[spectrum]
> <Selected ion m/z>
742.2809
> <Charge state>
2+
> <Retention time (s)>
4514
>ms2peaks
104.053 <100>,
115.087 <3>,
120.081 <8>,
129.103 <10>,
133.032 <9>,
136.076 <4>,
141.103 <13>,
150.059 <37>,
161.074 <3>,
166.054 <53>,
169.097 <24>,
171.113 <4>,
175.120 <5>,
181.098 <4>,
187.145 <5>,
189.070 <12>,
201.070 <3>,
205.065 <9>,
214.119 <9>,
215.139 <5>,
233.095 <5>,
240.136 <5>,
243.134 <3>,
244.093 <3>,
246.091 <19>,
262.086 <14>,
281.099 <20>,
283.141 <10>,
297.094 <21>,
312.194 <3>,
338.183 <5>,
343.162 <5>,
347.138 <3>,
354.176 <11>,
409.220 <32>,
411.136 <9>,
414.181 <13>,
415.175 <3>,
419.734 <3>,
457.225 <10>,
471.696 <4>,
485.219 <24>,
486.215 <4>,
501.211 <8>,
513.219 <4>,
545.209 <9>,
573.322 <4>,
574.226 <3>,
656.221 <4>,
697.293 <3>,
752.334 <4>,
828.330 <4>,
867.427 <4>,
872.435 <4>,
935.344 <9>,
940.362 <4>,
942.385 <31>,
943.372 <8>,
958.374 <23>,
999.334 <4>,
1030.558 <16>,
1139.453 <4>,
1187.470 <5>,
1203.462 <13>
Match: APAGGMPDMGGMGGM(ox)M (about even) / APAGGMPDMGGMGGMM(ox) (less likely) / APAGGMPDMGGM(ox)GGMM (less likely)
The site of the modification is ambiguous.
Protein match: Chaperonin GroEL (groEL1, A1B877); Residues: 530-545; Measured neutral mass: 1482.547 Da
Matched peaks, taking the likeliest candidate: 104.053 [imm. M]; 141.103 [a2]; 150.059 [y1]; 161.074 [int GM-CO]; 169.097 [b2]; 189.070 [int GM]; 205.065 [int GM(ox)]; 233.095 [y2-CH4SO]; 240.136 [b3]; 246.091 [int GGM]; 262.086 [int GGM(ox)]; 283.141 [int PAGG]; 297.094 [y2]; 347.138 [y4-CH4SO]; 354.176 [b5]; 411.136 [y4]; 414.181 [int PAGGM]; 457.225 [a6]; 485.219 [b6]; 656.221 [y7]; 697.293 [b8]; 828.330 [b9]; 935.344 [y10-CH4SO]; 942.385 [b11]; 999.334 [y10]; 1187.470 [b14]

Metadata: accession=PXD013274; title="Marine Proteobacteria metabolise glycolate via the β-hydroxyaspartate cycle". organism=Paracoccus denitrificans PD1222. Sample details: strain: PD1222; material: cells; time: mid-exponential phase; extract: SDS lysate, tryptic peptides (SP3). Proteolysis: trypsin. Spectra from Q Exactive.